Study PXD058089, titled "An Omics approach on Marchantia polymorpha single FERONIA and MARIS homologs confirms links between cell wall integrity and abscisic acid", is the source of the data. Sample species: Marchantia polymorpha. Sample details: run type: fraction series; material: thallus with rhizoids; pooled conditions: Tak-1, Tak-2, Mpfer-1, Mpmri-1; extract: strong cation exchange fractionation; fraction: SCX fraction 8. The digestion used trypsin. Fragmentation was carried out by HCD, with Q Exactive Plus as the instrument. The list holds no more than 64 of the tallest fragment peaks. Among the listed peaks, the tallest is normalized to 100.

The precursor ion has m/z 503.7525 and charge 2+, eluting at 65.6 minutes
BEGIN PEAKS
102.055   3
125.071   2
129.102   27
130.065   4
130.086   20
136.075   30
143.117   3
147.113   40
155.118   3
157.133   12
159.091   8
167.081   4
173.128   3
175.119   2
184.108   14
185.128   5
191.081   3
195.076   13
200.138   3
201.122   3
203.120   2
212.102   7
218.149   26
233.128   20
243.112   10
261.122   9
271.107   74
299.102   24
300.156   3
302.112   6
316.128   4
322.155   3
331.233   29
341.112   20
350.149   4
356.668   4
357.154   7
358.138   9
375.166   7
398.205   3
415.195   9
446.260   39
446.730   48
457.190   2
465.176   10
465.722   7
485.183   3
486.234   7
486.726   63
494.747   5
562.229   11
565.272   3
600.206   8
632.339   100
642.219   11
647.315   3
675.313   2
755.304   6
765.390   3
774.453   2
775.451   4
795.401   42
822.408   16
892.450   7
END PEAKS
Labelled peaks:
y1 +K: 147.113
y2 +A: 218.149
y3 +L: 331.233
y4 +D: 446.260
y5 +W: 632.339
y6 +Y: 795.401
y6++: 398.205
y7 +P: 892.450
y7++: 446.730
b2 +NP: 212.102
b3 +Y: 375.166
y1-H2O: 129.102
y1-NH3: 130.086
y2-H2O: 200.138
y2-NH3: 201.122
b2-NH3: 195.076
b3-H2O: 357.154
b3-NH3: 358.138
a2: 184.108
precursor-H2O++: 494.747
int(LA-CO): 157.133
int(LA): 185.128
int(PY-CO): 233.128
int(PY): 261.122
int(DLA): 300.156
int(WD): 302.112
int(YW-CO): 322.155
int(YW): 350.149
int(WDL): 415.195
int(YWD): 465.176
int(WDLA): 486.234
int(PYWD): 562.229
int(PYWDL): 675.313
immonium Y: 136.075
immonium W: 159.091
Matches:
- NPYWDLAK | 0.99
Mods: none
Elemental formula: C48H67N11O13
Monoisotopic mass: 1005.4920 Da
Precursor error: -1.5 ppm
Share of listed intensity explained: 66%
Bond coverage: 7 of 7
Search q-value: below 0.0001
Organism: Marchantia polymorpha